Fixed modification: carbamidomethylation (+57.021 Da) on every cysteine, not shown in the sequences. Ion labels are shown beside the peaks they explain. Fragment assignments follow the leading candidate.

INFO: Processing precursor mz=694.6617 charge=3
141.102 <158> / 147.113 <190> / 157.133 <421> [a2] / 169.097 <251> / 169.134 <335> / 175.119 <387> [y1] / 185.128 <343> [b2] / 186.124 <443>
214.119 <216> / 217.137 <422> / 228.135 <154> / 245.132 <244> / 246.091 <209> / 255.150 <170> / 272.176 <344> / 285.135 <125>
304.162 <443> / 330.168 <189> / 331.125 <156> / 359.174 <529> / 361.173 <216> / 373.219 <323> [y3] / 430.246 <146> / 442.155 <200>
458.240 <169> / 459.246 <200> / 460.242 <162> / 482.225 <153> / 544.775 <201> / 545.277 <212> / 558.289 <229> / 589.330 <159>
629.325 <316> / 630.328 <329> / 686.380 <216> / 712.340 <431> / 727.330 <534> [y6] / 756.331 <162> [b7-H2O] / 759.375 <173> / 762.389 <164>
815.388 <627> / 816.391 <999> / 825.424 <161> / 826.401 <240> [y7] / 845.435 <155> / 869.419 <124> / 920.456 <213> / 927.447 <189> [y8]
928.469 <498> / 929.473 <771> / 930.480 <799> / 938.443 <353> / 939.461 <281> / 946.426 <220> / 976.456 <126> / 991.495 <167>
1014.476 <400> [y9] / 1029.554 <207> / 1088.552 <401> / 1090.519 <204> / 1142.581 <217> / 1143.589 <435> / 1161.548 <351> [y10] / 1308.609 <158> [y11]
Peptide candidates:
- LAQTNDMFFSTVGCHPTR (strong)
Formula: C89H136N26O28S2
Precursor error: +8.3 ppm
Explained intensity: 19%
Observed mass: 2080.963 Da
Apparently also in the isolation window: IMNVIGEPIDER, charge 2, m/z 693.36; its peaks: 245.132 -> b2, 304.162 -> y2, 359.174 -> b3, 458.240 -> b4, 629.325 -> y5, 815.388 -> y7, 928.469 -> y8

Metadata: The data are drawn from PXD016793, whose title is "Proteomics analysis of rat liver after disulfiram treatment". Sample origin: Rattus norvegicus. Sample conditions: strain: Sprague-Dawley; material: liver; treatment: disulfiram; dose: 100 mg/kg body weight; medium: standard diet; time: 12 weeks. The proteins were cleaved with trypsin. Acquisition details: instrument Q Exactive, fragmentation HCD.